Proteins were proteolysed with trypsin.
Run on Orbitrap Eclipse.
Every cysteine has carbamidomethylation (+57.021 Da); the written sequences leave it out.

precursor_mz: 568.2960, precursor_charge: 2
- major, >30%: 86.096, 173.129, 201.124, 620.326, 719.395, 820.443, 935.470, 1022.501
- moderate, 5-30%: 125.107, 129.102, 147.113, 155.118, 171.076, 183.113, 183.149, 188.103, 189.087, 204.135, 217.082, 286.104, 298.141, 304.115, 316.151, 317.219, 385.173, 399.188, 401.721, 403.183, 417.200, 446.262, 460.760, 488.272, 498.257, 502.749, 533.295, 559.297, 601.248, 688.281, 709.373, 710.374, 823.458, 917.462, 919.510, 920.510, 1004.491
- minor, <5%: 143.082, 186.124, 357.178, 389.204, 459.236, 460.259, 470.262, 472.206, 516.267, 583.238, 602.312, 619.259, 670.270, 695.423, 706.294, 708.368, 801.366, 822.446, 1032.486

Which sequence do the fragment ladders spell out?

A neutral mass of 1134.577 Da follows from the precursor at m/z 568.2960 with charge 2+.

y ladder, starting at 19.018 for water plus a proton, read from the C-terminus:
y1 147.113: +128.095 = K
y2 204.135: +57.022 = G
y3 317.219: +113.084 = L/I
y4 446.262: +129.043 = E
y5 533.295: +87.033 = S
y6 620.326: +87.031 = S
y7 719.395: +99.069 = V
y8 820.443: +101.048 = T
y9 935.470: +115.027 = D
y10 1022.501: +87.031 = S
MH+ exceeds the last y ion by 113.08, corresponding to L/I

b fragments, read from the N-terminus, starting with one proton (1.007):
b2 201.124: +200.117 = a gap (could be L/I + S, or T + V, in either order)
b3 316.151: +115.027 = D
b4 417.200: +101.049 = T
b5 516.267: +99.067 = V

The peptide LSDTVSSEIGK is the match, with a theoretical mass of 1134.577 Da. These steps cannot tell L from I.

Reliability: 99%
Labelled peaks: 86.10 is L/I immonium | 129.10 is y1-H2O | 147.11 is y1 | 173.13 is a2 | 183.11 is b2-H2O | 186.12 is y2-H2O | 189.09 is internal DT-CO | 201.12 is b2 | 204.14 is y2 | 217.08 is internal DT | 286.10 is internal SDT-H2O | 298.14 is b3-H2O | 304.12 is internal SDT | 316.15 is b3 | 317.22 is y3 | 389.20 is a4 | 399.19 is b4-H2O | 401.72 is y8-H2O 2+ | 403.18 is internal SDTV | 417.20 is b4 | 446.26 is y4 | 459.24 is y9-H2O 2+ | 488.27 is a5 | 498.26 is b5-H2O | 502.75 is y10-H2O 2+ | 516.27 is b5 | 533.30 is y5 | 559.30 is prec-H2O 2+ | 602.31 is y6-H2O | 620.33 is y6 | 719.40 is y7 | 801.37 is b8-H2O | 820.44 is y8 | 917.46 is y9-H2O | 935.47 is y9 | 1004.49 is y10-H2O | 1022.50 is y10